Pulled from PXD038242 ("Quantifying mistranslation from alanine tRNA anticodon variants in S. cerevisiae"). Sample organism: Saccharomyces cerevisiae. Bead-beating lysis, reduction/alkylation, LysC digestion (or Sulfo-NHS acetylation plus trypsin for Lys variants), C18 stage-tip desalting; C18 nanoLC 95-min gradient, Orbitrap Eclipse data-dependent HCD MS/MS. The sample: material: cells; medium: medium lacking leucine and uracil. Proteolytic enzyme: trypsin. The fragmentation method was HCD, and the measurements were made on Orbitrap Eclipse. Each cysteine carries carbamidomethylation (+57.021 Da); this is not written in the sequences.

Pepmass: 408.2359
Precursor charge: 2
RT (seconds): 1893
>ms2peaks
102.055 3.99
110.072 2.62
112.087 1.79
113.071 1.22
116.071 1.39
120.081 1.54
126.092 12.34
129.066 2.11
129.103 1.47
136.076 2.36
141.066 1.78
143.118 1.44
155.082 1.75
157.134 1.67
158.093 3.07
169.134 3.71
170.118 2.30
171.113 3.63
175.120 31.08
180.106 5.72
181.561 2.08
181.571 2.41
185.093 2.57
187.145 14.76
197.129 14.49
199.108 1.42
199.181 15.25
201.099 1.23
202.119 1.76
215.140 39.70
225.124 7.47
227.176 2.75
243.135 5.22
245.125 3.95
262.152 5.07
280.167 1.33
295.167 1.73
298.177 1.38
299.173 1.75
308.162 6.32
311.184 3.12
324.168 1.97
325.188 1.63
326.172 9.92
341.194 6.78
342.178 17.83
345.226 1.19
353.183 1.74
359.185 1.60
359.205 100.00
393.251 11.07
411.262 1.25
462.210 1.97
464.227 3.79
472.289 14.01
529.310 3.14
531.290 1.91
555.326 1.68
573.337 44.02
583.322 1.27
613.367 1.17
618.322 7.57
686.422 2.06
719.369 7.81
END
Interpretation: ELTIPSR
Match confidence: near certain, 99%
Modified residues: none
Chemical formula: C35H62N10O12
Precursor mass error: +2.9 ppm
Explained intensity: 65%
Backbone bonds with an ion: 6 of 6
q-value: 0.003
From protein: Midasin (MDN1, Q12019)
Residues: 406-412
Taxon: Saccharomyces cerevisiae
Neutral mass: 814.457 Da
Order not fixed by the main ion series: none
Explained peaks: 359.21 -> y3 | 573.34 -> y5 | 215.14 -> a2 | 175.12 -> y1 | 342.18 -> y3-NH3 | 472.29 -> y4 | 326.17 -> b3-H2O | 225.12 -> b2-H2O | 341.19 -> y3-H2O | 243.14 -> b2 | 262.15 -> y2 | 102.06 -> a1 | 245.13 -> y2-NH3 | 158.09 -> y1-NH3 | 185.09 -> internal PS | 686.42 -> y6 | 112.09 -> imm(R-NH3) | 555.33 -> y5-H2O | 298.18 -> internal IPS | 280.17 -> internal IPS-H2O